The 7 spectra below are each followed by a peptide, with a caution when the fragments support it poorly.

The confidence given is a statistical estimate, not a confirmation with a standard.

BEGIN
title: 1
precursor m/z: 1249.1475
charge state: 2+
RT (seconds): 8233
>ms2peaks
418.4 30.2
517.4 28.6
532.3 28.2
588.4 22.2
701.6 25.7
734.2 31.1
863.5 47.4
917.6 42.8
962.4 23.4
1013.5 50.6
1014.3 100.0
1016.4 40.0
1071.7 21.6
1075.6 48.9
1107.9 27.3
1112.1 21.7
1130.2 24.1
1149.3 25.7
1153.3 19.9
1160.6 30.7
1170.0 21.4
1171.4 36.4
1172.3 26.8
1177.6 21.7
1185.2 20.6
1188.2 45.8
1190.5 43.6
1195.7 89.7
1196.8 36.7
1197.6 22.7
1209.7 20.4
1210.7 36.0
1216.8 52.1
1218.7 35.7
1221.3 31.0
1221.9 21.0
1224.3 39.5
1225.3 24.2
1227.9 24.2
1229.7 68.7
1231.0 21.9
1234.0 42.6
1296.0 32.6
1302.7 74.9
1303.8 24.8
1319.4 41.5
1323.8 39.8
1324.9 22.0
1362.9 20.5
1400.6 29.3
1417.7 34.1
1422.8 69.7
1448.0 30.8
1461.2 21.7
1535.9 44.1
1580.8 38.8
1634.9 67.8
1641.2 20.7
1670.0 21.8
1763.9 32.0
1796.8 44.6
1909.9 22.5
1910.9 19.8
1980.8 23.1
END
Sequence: [TMTpro]-LVALSEYDQVLVESDNENR [99%]
Calculated monoisotopic mass: 2496.2669 Da; Error: +5.4 ppm; Matched intensity: 47%; Order not fixed by the main ion series: L1-V2, S5-E6, S14-D15, N16-R19
Peak identities: 532.3: y4; 734.2: y6 +SD; 863.5: y7 +E; 962.4: y8 +V; 1075.6: y9 +L; 1302.7: y11 +QV; 1417.7: y12 +D; 1580.8: y13 +Y; 1796.8: y15 +SE; 1909.9: y16 +L; 1980.8: y17 +A; 517.4: b2 +[TMTpro]-LV; 588.4: b3 +A; 701.6: b4 +L; 917.6: b6 +SE; 1195.7: b8 +YD; 1323.8: b9 +Q; 1422.8: b10 +V; 1535.9: b11 +L; 1634.9: b12 +V; 1763.9: b13 +E; 1400.6: y12-NH3; 1177.6: b8-H2O; 418.4: b1 or y3; 1196.8: b8 isotope; 1303.8: y11 isotope; 1324.9: b9 isotope; 1910.9: y16 isotope

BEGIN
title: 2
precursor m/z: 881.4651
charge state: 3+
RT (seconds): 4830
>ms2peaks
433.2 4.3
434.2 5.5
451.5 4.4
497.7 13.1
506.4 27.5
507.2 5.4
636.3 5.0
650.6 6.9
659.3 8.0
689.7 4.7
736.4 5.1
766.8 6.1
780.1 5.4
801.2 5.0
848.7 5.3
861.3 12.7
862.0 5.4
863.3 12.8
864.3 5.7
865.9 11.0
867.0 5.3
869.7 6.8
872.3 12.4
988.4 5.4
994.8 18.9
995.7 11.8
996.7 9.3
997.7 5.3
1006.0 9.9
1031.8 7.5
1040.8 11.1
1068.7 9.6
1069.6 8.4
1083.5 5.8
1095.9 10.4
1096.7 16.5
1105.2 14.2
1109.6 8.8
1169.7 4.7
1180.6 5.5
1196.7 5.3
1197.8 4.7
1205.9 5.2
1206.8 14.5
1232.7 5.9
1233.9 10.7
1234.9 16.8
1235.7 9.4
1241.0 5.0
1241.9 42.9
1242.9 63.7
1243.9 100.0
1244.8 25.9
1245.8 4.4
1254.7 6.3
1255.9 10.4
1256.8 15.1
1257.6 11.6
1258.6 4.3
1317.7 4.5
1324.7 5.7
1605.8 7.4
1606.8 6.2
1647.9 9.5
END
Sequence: [TMTpro]-EQSGTIYLQHADEEREK[TMTpro] at M+1 [98%]
Calculated monoisotopic mass: 2640.3641 Da; Matched intensity: 21%; From protein: Nuclear pore glycoprotein p62 (NUP62, P37198); Order not fixed by the main ion series: E1-Q2, S3-Y7, R15-E16
Peak identities: 451.5: y1 +K[TMTpro]; 736.4: y3 +RE; 865.9: y4 +E; 994.8: y5 +E; 1109.6: y6 +D; 1180.6: y7 +A; 1317.7: y8 +H; 780.1: y10^2 +LQ; 1040.8: y15^2; 1083.5: b7; 1196.7: b8 +L; 1324.7: b9 +Q; 1647.9: b12 +HAD; 848.7: y4-NH3; 650.6: y8-H2O^2; 659.3: y8^2 or y14-H2O^3; 1095.9: y16-H2O^2 or b16^2; 867.0: y4 isotope; 995.7: y5 isotope; 1197.8: b8 isotope

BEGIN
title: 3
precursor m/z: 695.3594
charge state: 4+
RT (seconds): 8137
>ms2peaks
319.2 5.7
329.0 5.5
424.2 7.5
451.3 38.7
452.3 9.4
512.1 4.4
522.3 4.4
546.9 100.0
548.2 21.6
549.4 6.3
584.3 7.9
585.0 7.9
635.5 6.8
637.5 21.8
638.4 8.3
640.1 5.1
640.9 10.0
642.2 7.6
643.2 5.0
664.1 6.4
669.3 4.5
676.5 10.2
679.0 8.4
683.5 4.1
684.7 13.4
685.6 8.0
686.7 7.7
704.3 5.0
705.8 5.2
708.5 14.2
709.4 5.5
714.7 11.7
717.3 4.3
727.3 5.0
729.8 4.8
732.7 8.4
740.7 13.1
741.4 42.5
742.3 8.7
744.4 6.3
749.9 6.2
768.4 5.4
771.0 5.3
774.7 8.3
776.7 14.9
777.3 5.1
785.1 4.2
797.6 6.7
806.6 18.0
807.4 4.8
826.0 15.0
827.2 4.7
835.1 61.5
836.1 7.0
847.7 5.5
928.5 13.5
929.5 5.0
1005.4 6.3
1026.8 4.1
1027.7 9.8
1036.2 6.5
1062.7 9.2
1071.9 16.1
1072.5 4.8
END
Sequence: [TMTpro]-YDSAPATDGSGTALGW[Oxidation]TVAWK[TMTpro] [70%]
Peak identities: 451.3: y1 +K[TMTpro]; 637.5: y2 +W; 708.5: y3 +A; 640.9: y8^2; 676.5: y9^2 +A; 741.4: b4; 635.5: b10^2; 714.7: b12^2 +GT; 749.9: b13^2 +A; 806.6: b14^2 +L; 835.1: b15^2 +G; 1036.2: b18^2 +W[Oxidation]TV; 1071.9: b19^2 +A; 826.0: b15-H2O^2; 1062.7: b19-H2O^2; 452.3: y1 isotope; 638.4: y2 isotope; 709.4: y3 isotope; 742.3: b4 isotope

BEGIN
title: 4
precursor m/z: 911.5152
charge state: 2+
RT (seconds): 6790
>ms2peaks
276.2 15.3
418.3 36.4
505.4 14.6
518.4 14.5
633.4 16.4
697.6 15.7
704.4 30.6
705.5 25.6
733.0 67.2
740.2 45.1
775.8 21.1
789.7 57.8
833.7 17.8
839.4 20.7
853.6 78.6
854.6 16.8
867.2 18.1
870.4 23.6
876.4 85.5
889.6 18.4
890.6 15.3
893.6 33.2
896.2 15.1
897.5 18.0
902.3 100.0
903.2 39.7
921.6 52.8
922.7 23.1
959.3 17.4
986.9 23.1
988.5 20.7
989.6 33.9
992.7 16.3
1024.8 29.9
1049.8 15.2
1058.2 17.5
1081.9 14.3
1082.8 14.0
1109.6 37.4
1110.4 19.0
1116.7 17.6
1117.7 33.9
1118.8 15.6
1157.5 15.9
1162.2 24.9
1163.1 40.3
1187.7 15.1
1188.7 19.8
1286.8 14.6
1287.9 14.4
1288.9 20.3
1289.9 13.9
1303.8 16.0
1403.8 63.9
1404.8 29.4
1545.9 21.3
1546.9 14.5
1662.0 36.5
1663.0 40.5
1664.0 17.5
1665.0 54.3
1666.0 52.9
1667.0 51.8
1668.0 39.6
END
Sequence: [TMTpro]-LSQ[Deamidated]AQGNLSVLETR at M+1 [70%]; or [TMTpro]-LSQAQ[Deamidated]GNLSVLETR at M+1 [5%]
Peak identities, assuming the first: 276.2: y2 +TR; 518.4: y4 +LE; 704.4: y6 +SV; 988.5: y9 +GNL; 1116.7: y10 +Q; 1187.7: y11 +A; 1403.8: y13 +SQ[Deamidated]; 418.3: b1 +[TMTpro]-L; 505.4: b2 +S; 705.5: b4 +Q[Deamidated]A; 833.7: b5 +Q; 1117.7: b8 +GNL; 1303.8: b10 +SV; 1545.9: b12 +LE; 1286.8: b10-NH3; 902.3: p-H2O^2; 1118.8: b8 isotope; 1287.9: b10-NH3 isotope; 1404.8: y13 isotope; 1546.9: b12 isotope

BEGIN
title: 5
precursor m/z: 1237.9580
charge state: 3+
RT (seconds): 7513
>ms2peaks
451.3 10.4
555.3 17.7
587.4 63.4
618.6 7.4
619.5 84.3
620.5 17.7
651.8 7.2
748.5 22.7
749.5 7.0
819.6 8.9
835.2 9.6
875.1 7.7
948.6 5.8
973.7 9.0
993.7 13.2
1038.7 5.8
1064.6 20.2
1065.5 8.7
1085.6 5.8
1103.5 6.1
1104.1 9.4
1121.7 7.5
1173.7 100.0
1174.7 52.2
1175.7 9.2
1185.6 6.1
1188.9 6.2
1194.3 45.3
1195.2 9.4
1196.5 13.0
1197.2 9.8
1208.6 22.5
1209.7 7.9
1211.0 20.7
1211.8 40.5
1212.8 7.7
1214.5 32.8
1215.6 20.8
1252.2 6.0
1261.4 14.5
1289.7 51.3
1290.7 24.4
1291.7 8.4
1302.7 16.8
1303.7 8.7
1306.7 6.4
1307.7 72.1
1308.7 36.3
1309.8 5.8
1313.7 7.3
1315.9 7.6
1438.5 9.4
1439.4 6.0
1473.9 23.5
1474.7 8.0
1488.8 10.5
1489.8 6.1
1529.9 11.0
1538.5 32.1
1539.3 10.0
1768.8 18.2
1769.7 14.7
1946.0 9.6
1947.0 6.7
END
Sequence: [TMTpro]-TEVEETAGSVPAEELVEM[Oxidation]DAEPQEAEPAK[TMTpro] at M+2 [95%]
Calculated monoisotopic mass: 3708.8061 Da; Matched intensity: 63%; From protein: A-kinase anchor protein 12 (AKAP12, Q02952); Order not fixed by the main ion series: T1-V3, E4-T6, P11-V16, E17-M18, D19-A20, P22-Q23, P27-A28
Peak identities: 451.3: y1 +K[TMTpro]; 619.5: y3 +PA; 748.5: y4 +E; 819.6: y5 +A; 948.6: y6 +E; 1173.7: y8 +PQ; 587.4: y8^2; 1302.7: y9 +E; 651.8: y9^2; 1488.8: y11 +DA; 1538.5: y26^2; 993.7: b6; 1064.6: b7 +A; 1121.7: b8 +G; 1208.6: b9 +S; 1307.7: b10 +V; 1946.0: b16; 973.7: b16^2; 1529.9: y26-H2O^2; 1289.7: b10-H2O; 620.5: y3 isotope; 749.5: y4 isotope; 1065.5: b7 isotope; 1174.7: y8 isotope; 1209.7: b9 isotope; 1290.7: b10-H2O isotope; 1303.7: y9 isotope; 1308.7: b10 isotope; 1489.8: y11 isotope; 1947.0: b16 isotope

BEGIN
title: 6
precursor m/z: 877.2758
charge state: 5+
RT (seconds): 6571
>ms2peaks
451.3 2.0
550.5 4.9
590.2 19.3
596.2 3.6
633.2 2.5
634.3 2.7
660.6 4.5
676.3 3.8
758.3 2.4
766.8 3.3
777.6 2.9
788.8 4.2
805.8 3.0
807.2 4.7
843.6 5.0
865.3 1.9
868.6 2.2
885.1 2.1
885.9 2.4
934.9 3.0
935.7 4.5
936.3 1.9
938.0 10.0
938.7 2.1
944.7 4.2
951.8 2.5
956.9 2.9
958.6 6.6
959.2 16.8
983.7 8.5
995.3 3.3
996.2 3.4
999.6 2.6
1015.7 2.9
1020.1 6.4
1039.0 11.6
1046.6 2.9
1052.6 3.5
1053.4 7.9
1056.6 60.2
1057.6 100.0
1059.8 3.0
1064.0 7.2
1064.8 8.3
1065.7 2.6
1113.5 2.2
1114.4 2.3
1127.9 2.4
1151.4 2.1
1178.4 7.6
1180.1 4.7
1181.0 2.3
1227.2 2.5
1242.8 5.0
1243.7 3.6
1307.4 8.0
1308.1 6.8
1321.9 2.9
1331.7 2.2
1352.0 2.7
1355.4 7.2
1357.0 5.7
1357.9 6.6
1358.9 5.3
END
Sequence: [TMTpro]-VTEGTIREEQEYEEEVEEEPRPAAK[TMTpro]PPVVK[TMTpro] at M+2 [99%]
Calculated monoisotopic mass: 4379.3318 Da; Matched intensity: 7%; From protein: Isoform 4 of Band 4.1-like protein 2 (EPB41L2, O43491-4); Order not fixed by the main ion series: V1-E3, G4-E15, E19-K25, P26-V28
Peak identities: 451.3: y1 +K[TMTpro]; 550.5: y2 +V; 843.6: y5 +PPV; 1127.9: y15^2; 634.3: b3 +[TMTpro]-VTE; 1064.0: b15^2; 1113.5: b16^2 +V; 1242.8: b18^2 +EE

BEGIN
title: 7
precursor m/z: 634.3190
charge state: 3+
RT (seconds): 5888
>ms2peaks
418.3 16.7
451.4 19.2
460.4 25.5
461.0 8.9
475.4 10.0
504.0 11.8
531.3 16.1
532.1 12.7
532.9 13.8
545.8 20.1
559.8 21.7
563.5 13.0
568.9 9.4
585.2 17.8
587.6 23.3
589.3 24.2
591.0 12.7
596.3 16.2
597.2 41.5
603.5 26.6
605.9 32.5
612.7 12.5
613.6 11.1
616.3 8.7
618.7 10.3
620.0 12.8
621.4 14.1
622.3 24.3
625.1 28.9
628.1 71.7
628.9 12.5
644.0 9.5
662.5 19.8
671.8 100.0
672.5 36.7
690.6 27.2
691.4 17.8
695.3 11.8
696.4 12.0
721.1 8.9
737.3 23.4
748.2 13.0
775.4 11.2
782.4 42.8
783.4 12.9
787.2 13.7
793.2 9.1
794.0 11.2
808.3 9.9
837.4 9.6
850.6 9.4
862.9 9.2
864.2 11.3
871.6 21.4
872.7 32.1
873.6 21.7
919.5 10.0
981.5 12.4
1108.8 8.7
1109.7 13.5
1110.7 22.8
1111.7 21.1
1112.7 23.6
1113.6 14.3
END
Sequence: [TMTpro]-GLTGGFGSHSVC[Carbamidomethyl]GGFR at M+1 [99%]
Calculated monoisotopic mass: 1898.9382 Da; Matched intensity: 29%; Order not fixed by the main ion series: G1-L2, T3-G5, C12-R16
Peak identities: 596.3: y5; 695.3: y6 +V; 782.4: y7 +S; 919.5: y8 +H; 460.4: y8^2; 504.0: y9^2 +S; 605.9: y11^2 +FG; 475.4: b2 +[TMTpro]-GL; 837.4: b6; 981.5: b8 +GS; 559.8: b9^2 +H; 603.5: b10^2 +S; 672.5: b5-H2O; 628.1: p-H2O^3; 783.4: y7 isotope

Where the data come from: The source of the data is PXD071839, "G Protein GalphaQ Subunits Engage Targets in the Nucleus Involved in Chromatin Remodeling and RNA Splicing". Material from Homo sapiens was analysed. Peptides were generated by digestion with trypsin. MS instrument: Orbitrap Fusion | fragmentation: CID. Expect fragment mass errors of up to 0.5 m/z.